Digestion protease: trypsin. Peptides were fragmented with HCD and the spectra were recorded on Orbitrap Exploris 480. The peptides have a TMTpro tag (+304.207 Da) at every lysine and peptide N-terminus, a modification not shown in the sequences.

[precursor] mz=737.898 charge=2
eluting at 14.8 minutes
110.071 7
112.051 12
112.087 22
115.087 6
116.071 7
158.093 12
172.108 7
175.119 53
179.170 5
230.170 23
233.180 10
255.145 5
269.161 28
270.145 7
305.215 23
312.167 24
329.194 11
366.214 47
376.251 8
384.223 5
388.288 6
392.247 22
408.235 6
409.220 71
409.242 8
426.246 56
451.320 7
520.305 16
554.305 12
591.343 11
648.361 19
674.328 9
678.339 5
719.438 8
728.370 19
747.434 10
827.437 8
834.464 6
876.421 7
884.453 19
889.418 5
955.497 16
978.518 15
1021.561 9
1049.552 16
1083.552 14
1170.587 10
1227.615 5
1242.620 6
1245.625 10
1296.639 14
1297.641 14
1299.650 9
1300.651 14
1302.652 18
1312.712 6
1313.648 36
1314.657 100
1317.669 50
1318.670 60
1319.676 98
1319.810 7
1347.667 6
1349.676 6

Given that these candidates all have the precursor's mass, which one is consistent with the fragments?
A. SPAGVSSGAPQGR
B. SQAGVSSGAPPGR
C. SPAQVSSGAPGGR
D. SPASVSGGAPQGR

B, that is, SQAGVSSGAPPGR. Compare the matched b and y ions: 3 for A, 17 for B, 3 for C and 3 for D.

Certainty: secure, 99%
Peak assignments: y1 +R 175.119 | y3 +PG 329.194 | y4 +P 426.246 | y6 +GA 554.305 | y8 +SS 728.370 | y9 +V 827.437 | y10 +G 884.453 | y11 +A 955.497 | y12 +Q 1083.552 | b1 +S 392.247 | b2 +Q 520.305 | b3 +A 591.343 | b4 +G 648.361 | b5 +V 747.434 | b6 +S 834.464 | b8 +SG 978.518 | b9 +A 1049.552 | y1-NH3 158.093 | y3-NH3 312.167 | y4-H2O 408.235 | y4-NH3 409.220 | a5 719.438 | a9 1021.561 | Imm-R-NH3 112.087 | intact tag 305.215